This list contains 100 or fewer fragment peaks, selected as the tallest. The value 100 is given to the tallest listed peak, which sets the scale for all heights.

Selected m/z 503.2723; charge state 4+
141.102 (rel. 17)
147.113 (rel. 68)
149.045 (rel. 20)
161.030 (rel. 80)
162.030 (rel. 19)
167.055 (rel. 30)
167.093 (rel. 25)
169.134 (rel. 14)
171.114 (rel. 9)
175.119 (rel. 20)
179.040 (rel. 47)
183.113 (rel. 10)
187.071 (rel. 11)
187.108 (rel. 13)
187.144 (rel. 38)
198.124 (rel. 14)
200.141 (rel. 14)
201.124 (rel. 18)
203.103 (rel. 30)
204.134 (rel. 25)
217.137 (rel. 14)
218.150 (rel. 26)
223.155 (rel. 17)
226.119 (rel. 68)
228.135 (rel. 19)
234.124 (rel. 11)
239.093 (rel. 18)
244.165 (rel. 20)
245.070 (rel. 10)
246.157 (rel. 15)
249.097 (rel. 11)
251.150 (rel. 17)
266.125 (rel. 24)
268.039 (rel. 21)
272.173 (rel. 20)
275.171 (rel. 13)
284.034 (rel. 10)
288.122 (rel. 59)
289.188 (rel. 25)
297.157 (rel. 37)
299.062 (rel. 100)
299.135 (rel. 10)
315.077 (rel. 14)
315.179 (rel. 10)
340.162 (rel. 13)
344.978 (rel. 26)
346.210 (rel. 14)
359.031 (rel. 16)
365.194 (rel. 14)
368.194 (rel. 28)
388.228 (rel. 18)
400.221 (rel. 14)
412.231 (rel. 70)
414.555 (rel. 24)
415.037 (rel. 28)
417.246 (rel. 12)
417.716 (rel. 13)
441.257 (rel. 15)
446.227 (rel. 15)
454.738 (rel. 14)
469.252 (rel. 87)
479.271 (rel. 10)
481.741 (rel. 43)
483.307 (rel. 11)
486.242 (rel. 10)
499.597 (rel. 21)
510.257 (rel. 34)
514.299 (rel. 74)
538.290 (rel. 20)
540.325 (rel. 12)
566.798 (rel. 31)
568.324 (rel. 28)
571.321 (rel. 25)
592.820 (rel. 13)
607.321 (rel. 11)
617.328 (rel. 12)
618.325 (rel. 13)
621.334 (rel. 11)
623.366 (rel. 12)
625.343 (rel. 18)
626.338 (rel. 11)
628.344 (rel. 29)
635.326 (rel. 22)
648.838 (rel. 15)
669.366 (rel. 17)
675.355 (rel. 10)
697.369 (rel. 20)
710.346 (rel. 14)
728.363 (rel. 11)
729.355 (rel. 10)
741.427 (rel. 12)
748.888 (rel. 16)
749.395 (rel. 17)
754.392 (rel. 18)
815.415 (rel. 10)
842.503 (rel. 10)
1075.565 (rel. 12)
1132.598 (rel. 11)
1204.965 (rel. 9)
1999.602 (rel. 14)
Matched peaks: y1 at 147.113; y2 at 218.150; y3 at 289.188; y4 at 417.246; y5 at 514.299; y6 at 628.344; y7 at 741.427; b2 at 315.179; b3 at 412.231; b4 at 469.252; b5 at 568.324; b6 at 625.343; b7 at 754.392; b8++ at 446.227; b9++ at 510.257; b10 at 1132.598; b10++ at 566.798; b11++ at 635.326; b13++ at 748.888; b13+++ at 499.597; y2-H2O at 200.141; y2-NH3 at 201.124; y4-NH3 at 400.221; a4 at 441.257; a5 at 540.325; int(PQA) at 297.157; int(NPQ) at 340.162; int(HIN) at 365.194; int(PQAA) at 368.194; b13++ iso1 at 749.395
Suggested sequence: [Carbamidomethyl]-RTPGVGEHQLHINPQAAK (prob. 0.70); else other (prob. 0.30)
Precursor neutral mass: 2009.060 Da

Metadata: Organism: Nitrospira moscoviensis. Conditions of this sample: strain: M-1; genome: NZ_CP011801.1; material: cells; medium: NOB mineral salts medium with nitrite; setting: membrane bioreactor, steady state; extract: membrane protein fraction (DDM solubilised). Proteins were subjected to digestion with trypsin. The instrument in this experiment was Q Exactive.